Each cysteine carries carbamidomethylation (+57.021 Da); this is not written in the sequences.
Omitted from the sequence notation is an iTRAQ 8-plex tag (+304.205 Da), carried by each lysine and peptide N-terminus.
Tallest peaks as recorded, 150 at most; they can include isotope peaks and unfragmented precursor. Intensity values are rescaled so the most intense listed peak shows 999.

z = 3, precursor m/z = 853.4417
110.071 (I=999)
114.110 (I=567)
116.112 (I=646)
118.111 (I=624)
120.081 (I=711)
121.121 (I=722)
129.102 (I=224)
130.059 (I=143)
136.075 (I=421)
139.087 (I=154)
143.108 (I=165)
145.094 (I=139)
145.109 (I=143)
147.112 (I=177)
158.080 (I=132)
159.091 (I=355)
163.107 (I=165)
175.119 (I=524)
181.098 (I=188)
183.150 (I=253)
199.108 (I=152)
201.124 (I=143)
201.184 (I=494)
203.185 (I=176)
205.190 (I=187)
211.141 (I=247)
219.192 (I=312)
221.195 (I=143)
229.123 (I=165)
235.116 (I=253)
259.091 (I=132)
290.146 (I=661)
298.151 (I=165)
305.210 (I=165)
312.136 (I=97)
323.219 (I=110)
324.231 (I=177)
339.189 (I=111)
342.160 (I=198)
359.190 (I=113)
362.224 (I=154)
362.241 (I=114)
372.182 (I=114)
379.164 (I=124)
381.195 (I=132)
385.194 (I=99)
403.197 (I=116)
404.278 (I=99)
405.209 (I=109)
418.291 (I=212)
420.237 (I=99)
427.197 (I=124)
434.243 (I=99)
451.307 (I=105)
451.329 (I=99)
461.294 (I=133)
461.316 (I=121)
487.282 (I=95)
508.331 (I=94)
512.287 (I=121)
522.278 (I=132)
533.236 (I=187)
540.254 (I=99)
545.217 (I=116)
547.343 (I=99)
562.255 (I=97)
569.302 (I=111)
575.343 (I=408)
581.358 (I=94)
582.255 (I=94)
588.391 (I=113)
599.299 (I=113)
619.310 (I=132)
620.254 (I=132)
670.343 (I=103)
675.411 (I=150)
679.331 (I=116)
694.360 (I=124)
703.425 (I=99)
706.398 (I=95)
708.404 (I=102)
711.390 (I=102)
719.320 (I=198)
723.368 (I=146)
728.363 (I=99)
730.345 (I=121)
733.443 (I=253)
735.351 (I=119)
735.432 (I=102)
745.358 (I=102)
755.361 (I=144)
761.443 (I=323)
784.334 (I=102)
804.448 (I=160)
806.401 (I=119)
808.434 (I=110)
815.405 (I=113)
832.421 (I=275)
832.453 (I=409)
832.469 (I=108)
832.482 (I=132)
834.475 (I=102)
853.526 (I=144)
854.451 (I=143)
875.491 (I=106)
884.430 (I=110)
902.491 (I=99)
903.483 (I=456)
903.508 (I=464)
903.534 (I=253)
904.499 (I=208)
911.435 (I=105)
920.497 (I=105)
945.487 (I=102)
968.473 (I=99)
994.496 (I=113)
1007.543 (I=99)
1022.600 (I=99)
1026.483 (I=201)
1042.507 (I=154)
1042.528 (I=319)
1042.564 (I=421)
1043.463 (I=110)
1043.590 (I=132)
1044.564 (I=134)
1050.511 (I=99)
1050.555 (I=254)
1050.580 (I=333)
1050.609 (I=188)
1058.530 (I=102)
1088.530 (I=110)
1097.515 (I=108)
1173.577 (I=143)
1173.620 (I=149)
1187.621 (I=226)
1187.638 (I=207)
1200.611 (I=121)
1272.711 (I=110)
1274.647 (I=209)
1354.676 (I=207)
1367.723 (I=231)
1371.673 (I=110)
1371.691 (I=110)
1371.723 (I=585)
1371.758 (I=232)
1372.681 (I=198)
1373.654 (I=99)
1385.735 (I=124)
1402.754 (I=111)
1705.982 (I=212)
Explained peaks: 175.119 (y1), 290.146 (y2), 533.236 (y5), 620.254 (y6), 719.320 (y7), 832.421 (y8), 945.487 (y9), 1042.564 (y10), 1173.577 (y11), 1274.647 (y12), 1371.691 (y13), 362.241 (b1), 461.294 (b2), 575.343 (b3), 832.453 (b5), 903.508 (b6), 1050.555 (b7), 1187.621 (b8), 1385.735 (b10), 920.497 (b14^2), 815.405 (y8-NH3), 1354.676 (y13-NH3), 1367.723 (b10-H2O), 547.343 (a3), 324.231 (internal PLI), 110.071 (imm. H), 159.091 (imm. W), 305.210 (intact tag), 114.110 (reporter), 116.112 (reporter), 118.111 (reporter), 121.121 (reporter)
Likeliest peptide: GVNWAAFHPTMPLIVSGADDR
Reliability: 99%
Modified residues: only the fixed ones; Chemical formula: C108[13C]7H176N31[15N]O32S; Theoretical neutral mass: 2557.3054 Da; Cleavages seen: 17 of 20; From protein: Coatomer subunit alpha (COPA, A0ABI7WVH3); Location: 207-227; Precursor neutral mass: 2557.303 Da; Residues whose order the peaks leave open: W4-A5, G17-D19

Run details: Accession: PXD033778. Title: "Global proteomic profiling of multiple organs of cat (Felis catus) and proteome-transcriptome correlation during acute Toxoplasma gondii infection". Material from Felis catus was analysed. Sample details: time: 7 days post-infection. Protease used: trypsin. MS used: TripleTOF 5600.